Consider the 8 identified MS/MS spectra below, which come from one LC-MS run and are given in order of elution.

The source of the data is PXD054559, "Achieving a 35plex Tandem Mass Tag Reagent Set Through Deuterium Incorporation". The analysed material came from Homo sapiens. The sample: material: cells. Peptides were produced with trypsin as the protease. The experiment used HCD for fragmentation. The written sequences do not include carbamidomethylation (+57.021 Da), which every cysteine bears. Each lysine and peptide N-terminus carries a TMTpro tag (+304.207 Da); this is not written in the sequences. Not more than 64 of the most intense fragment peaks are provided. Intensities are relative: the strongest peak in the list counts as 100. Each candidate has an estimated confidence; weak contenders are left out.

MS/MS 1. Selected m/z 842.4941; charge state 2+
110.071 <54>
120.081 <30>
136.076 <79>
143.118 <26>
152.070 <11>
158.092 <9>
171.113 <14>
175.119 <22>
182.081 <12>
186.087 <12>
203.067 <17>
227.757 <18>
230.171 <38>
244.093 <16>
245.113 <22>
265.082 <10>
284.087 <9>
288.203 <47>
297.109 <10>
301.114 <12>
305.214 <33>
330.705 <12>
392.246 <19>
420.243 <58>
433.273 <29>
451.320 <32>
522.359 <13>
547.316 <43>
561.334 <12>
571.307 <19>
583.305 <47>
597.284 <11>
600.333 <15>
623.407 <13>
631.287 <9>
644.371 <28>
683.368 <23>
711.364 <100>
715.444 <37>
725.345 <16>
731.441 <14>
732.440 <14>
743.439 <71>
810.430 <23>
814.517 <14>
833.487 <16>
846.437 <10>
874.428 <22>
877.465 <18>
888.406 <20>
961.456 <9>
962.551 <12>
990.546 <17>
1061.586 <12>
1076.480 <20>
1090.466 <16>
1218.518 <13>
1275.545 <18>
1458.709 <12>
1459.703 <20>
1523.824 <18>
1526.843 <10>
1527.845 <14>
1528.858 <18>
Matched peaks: [(305.21, "cleaved tag"), (392.25, "b1"), (451.32, "y1"), (522.36, "y2"), (623.41, "y3"), (833.49, "p-H2O(2+)"), (877.47, "b5"), (962.55, "a6"), (990.55, "b6"), (1061.59, "b7")]
Call: SLEENLATAK
Reliability: highly likely, 90%

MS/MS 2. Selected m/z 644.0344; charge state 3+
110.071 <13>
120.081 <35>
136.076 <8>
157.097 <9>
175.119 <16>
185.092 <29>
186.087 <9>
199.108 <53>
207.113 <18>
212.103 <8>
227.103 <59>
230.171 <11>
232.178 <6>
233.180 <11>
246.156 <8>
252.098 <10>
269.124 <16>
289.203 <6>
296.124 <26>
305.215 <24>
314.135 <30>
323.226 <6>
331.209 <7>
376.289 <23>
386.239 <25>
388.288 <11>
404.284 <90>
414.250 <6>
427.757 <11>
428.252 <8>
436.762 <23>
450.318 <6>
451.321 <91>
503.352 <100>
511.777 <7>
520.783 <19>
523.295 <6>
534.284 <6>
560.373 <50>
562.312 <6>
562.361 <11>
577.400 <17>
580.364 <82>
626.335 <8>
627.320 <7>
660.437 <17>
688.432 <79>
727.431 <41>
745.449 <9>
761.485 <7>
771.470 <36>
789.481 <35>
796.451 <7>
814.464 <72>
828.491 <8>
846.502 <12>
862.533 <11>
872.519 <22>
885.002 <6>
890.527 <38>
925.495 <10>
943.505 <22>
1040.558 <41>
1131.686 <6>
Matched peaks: [(120.08, "Imm-F"), (157.10, "int VG"), (186.09, "int GQ"), (199.11, "int TP"), (227.10, "int PE"), (296.12, "int PES-H2O"), (305.22, "cleaved tag"), (314.14, "int PES"), (376.29, "a1"), (404.28, "b1"), (451.32, "y1"), (503.35, "b2"), (511.78, "y6-H2O(2+)"), (520.78, "y6(2+)"), (560.37, "b3"), (580.36, "y2"), (660.44, "a4"), (688.43, "b4"), (727.43, "y3"), (761.49, "a5"), (771.47, "b5-H2O"), (789.48, "b5"), (796.45, "y4-H2O"), (814.46, "y4"), (862.53, "a6"), (872.52, "b6-H2O"), (890.53, "b6"), (925.50, "y5-H2O"), (943.51, "y5"), (1040.56, "y6")]
Call: VVGQTTPESFEK
Reliability: almost certain, 99%

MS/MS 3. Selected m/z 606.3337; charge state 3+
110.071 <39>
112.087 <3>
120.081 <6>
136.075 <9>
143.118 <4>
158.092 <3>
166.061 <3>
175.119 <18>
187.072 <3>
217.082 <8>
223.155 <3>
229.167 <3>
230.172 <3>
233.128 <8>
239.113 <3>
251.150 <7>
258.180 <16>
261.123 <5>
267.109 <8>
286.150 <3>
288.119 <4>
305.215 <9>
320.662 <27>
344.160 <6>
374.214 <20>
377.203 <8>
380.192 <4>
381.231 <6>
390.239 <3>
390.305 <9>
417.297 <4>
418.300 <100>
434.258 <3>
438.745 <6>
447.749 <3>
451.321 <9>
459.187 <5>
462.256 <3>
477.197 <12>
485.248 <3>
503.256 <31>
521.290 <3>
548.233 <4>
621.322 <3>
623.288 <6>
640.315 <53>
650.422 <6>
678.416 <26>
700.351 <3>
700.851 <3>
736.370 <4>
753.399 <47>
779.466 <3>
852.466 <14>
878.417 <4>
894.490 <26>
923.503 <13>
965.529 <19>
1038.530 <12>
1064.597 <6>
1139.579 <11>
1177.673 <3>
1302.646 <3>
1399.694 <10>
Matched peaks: [(110.07, "Imm-H"), (112.09, "Imm-R-NH3"), (136.08, "Imm-Y"), (158.09, "y1-NH3"), (175.12, "y1"), (187.07, "int DA"), (217.08, "int TD"), (223.16, "int LH-CO"), (233.13, "int PY-CO"), (239.11, "int HE-CO"), (251.15, "int LH"), (261.12, "int PY"), (267.11, "int HE"), (286.15, "y2-NH3"), (288.12, "int TDA"), (305.22, "cleaved tag"), (320.66, "y5(2+)"), (374.21, "y3"), (377.20, "y6(2+)"), (380.19, "int LHE"), (390.31, "a1"), (418.30, "b1"), (462.26, "y8(2+)"), (477.20, "int PYTD"), (485.25, "y4-H2O"), (503.26, "y4"), (548.23, "int PYTDA"), (623.29, "y5-NH3"), (640.32, "y5"), (650.42, "a3"), (678.42, "b3"), (700.35, "y12(2+)"), (700.85, "y12(2+) isotope"), (736.37, "y6-NH3"), (753.40, "y6"), (779.47, "b4"), (852.47, "y7"), (894.49, "b5"), (923.50, "y8"), (965.53, "b6"), (1038.53, "y9"), (1064.60, "b7"), (1139.58, "y10"), (1177.67, "b8"), (1302.65, "y11"), (1399.69, "y12")]
Call: LPYTDAVLHEAQR
Reliability: almost certain, 99%

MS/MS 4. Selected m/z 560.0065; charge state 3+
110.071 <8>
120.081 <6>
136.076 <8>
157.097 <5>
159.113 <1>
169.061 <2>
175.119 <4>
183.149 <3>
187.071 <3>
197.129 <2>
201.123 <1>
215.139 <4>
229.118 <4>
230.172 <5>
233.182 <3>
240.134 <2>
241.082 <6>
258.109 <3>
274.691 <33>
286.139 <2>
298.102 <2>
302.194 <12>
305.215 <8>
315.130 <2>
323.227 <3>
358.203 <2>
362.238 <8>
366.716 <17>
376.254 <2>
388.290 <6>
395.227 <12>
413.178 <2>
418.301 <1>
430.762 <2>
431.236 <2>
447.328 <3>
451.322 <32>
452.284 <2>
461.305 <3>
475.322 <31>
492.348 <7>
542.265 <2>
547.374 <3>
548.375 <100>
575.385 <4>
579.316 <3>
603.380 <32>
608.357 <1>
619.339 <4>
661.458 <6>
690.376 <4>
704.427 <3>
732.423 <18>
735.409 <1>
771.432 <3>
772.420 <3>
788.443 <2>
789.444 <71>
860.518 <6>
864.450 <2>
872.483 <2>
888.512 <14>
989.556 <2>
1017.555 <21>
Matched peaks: [(157.10, "int GV"), (169.06, "int EG-H2O"), (187.07, "int EG"), (201.12, "int VE-CO"), (229.12, "int VE"), (258.11, "int QE"), (274.69, "y2(2+)"), (286.14, "int EGV"), (305.22, "cleaved tag"), (315.13, "int QEG"), (362.24, "b1"), (447.33, "a2"), (451.32, "y1"), (475.32, "b2"), (548.38, "y2"), (575.39, "a3"), (603.38, "b3"), (661.46, "y3"), (704.43, "a4"), (732.42, "b4"), (771.43, "b5-H2O"), (772.42, "b5-NH3"), (789.44, "b5"), (860.52, "a6"), (888.51, "b6"), (989.56, "a7"), (1017.56, "b7")]
Call: GLQEGVELPK
Reliability: almost certain, 99%

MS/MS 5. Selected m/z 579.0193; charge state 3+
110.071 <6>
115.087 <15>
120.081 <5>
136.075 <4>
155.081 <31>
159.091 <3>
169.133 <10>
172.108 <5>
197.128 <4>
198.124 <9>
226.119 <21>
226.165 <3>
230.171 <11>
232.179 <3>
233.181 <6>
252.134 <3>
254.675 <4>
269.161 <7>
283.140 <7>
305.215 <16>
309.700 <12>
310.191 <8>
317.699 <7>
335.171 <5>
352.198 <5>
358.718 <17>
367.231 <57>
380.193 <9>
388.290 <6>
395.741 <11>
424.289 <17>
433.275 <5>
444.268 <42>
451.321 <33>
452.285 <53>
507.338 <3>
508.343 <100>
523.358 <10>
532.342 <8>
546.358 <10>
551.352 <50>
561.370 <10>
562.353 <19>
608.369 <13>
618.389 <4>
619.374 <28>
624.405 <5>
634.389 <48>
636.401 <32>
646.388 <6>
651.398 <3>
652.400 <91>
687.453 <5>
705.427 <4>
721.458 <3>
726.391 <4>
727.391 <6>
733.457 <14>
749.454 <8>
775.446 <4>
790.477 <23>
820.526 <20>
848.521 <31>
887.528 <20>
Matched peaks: [(120.08, "Imm-F"), (155.08, "int PG"), (169.13, "int PV-CO"), (197.13, "int PV"), (198.12, "int PQ-CO"), (226.12, "int PQ"), (226.17, "y1(2+)"), (252.13, "int PGP"), (254.68, "y2(2+)"), (283.14, "int GPQ"), (305.22, "cleaved tag"), (310.19, "y3-NH3(2+)"), (358.72, "y4-NH3(2+)"), (367.23, "y4(2+)"), (380.19, "int PGPQ"), (395.74, "y5(2+)"), (424.29, "a1"), (444.27, "y6(2+)"), (451.32, "y1"), (452.29, "b1"), (508.34, "y2"), (523.36, "a2"), (551.35, "b2"), (618.39, "y3-H2O"), (619.37, "y3-NH3"), (624.41, "a3"), (634.39, "b3-H2O"), (636.40, "y3"), (652.40, "b3"), (721.46, "a4"), (733.46, "y4"), (749.45, "b4"), (790.48, "y5"), (820.53, "a5"), (848.52, "b5"), (887.53, "y6")]
Call: FVTPVPGPQGK
Reliability: almost certain, 99%

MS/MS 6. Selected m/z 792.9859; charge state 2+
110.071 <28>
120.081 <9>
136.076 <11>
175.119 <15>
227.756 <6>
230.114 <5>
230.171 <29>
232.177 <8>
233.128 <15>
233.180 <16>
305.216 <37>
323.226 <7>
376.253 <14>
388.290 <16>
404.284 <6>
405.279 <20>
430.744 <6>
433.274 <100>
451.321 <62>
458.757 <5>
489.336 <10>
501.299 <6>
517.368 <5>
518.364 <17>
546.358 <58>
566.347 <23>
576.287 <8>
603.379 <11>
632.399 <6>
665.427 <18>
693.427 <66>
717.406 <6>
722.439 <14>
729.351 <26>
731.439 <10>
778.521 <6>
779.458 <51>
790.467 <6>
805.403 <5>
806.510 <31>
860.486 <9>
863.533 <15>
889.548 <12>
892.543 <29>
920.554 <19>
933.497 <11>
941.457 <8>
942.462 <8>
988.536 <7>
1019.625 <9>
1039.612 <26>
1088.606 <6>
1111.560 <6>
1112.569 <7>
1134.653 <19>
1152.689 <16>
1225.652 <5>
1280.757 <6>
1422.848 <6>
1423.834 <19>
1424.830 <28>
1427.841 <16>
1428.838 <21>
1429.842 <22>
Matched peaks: [(120.08, "Imm-F"), (305.22, "cleaved tag"), (405.28, "a1"), (433.27, "b1"), (451.32, "y1"), (518.36, "a2"), (546.36, "b2"), (566.35, "y2"), (693.43, "b3"), (722.44, "y4"), (778.52, "a4"), (779.46, "y5"), (806.51, "b4"), (863.53, "b5"), (892.54, "y6"), (920.55, "b6"), (1019.63, "b7"), (1039.61, "y7"), (1134.65, "b8"), (1152.69, "y8")]
Call: QIFLGGVDK
Reliability: almost certain, 99%

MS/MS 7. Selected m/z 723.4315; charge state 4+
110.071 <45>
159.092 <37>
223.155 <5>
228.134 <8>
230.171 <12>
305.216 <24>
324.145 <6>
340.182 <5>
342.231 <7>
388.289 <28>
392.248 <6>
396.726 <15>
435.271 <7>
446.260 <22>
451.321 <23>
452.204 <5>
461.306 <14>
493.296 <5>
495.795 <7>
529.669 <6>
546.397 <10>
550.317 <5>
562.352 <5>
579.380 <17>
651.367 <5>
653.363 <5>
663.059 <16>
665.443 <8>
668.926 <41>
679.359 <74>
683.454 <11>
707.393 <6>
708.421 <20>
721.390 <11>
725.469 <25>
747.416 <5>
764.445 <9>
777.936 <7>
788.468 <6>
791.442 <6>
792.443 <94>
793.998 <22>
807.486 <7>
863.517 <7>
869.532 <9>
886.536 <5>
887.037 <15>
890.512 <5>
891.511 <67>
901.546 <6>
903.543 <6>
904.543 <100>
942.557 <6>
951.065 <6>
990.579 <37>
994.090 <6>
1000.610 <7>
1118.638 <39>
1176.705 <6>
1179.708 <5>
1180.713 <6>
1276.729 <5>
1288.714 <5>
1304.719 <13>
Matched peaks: [(110.07, "Imm-H"), (159.09, "Imm-W"), (228.13, "int VQ"), (305.22, "cleaved tag"), (324.15, "int WH"), (392.25, "b1"), (451.32, "y1"), (452.20, "int QWH"), (493.30, "b2"), (529.67, "y8(3+)"), (546.40, "int LK"), (550.32, "b3"), (562.35, "y2-NH3"), (579.38, "y2"), (651.37, "a4"), (663.06, "b12(3+)"), (668.93, "y6(2+)"), (679.36, "b4"), (683.45, "int HLK"), (708.42, "y3"), (721.39, "b10(2+)"), (725.47, "y7(2+)"), (764.45, "a5"), (777.94, "b11(2+)"), (792.44, "b5"), (794.00, "y8(2+)"), (807.49, "y4"), (863.52, "a6"), (869.53, "int WHLK"), (886.54, "y5-H2O"), (887.04, "y9(2+)"), (891.51, "b6"), (904.54, "y5"), (942.56, "y10-NH3(2+)"), (951.07, "y10(2+)"), (990.58, "b7"), (994.09, "b12(2+)"), (1000.61, "y11(2+)"), (1118.64, "b8"), (1276.73, "a9"), (1304.72, "b9")]
Call: STGELVVQWHLKPVEQK
Reliability: almost certain, 99%

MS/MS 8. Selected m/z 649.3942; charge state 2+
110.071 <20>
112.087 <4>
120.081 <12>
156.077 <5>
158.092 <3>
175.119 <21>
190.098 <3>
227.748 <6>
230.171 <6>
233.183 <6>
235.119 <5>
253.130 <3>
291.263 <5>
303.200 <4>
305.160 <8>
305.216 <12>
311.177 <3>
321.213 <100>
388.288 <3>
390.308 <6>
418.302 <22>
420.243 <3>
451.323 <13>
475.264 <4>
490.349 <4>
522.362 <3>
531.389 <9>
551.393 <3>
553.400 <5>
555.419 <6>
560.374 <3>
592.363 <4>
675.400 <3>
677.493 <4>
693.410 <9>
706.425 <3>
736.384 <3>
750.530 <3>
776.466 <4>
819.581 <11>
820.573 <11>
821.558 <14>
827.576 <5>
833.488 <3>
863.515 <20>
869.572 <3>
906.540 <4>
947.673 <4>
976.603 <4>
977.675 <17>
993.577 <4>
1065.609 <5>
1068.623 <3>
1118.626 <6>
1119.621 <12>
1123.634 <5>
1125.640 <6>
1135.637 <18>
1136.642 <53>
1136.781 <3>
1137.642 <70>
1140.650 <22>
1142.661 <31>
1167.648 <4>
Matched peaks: [(112.09, "Imm-R-NH3"), (120.08, "Imm-F"), (158.09, "y1-NH3"), (175.12, "y1"), (305.16, "y2-NH3"), (305.22, "cleaved tag"), (475.26, "y4-NH3"), (592.36, "b3"), (675.40, "b4-H2O"), (693.41, "b4"), (706.43, "y6"), (863.52, "b6"), (906.54, "y8"), (976.60, "b7")]
Call: SSLTLGLFR
Reliability: highly likely, 90%